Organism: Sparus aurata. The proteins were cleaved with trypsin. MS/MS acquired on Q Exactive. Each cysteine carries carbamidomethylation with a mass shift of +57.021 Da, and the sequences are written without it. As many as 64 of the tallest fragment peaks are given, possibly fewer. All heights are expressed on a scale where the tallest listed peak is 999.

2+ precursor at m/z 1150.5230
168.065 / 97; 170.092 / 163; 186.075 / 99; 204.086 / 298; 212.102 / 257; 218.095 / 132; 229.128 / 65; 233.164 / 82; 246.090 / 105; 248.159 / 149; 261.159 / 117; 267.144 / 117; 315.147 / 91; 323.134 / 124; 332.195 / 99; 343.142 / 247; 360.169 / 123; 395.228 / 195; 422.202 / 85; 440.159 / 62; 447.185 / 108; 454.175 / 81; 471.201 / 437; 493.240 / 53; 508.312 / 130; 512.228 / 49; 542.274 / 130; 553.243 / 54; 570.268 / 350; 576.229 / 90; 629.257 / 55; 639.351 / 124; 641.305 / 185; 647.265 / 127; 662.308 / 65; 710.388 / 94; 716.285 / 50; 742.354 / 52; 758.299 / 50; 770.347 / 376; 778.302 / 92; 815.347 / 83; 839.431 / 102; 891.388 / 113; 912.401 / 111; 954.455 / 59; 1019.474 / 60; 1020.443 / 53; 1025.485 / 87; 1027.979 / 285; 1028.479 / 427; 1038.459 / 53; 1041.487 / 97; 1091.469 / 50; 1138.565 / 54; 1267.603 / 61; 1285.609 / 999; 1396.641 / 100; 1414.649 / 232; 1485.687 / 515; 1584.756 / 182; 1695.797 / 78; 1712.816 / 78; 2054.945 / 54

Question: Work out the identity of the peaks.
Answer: 248.16 (y2 +TK), 395.23 (y3 +F), 508.31 (y4 +L), 639.35 (y5 +M), 710.39 (y6 +A), 839.43 (y7 +E), 954.46 (y8 +D), 1041.49 (y9 +S), 1285.61 (y11 +PF), 1414.65 (y12 +E), 1485.69 (y13 +A), 1584.76 (y14 +V), 1712.82 (y15 +Q), 2054.95 (y19), 1027.98 (y19 2+), 246.09 (b2 +NM), 343.14 (b3 +P), 716.29 (b7), 815.35 (b8 +V), 1267.60 (y11-H2O), 1396.64 (y12-H2O), 1695.80 (y15-NH3), 1019.47 (y19-NH3 2+), 440.16 (b5-NH3), 218.10 (a2), 315.15 (a3), 212.10 (int(PGG)), 447.19 (int(PFSD)), 471.20 (int(PGGMQ)), 570.27 (int(PGGMQV)), 576.23 (int(PFSDE)), 647.27 (int(PFSDEA)), 1028.48 (y19 2+ 13C)

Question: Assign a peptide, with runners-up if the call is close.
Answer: NMPGGMQVAEPFSDEAMLFTK
Estimated probability: 0.99
Alternative assignments: n/a
Further peaks fit a co-eluting peptide: FLAITTDCLQLLSYGNQESK [z=2] - 261.16 (b2), 332.20 (b3), 662.31 (y6), 912.40 (y8), 1025.49 (y9), 1138.57 (y10)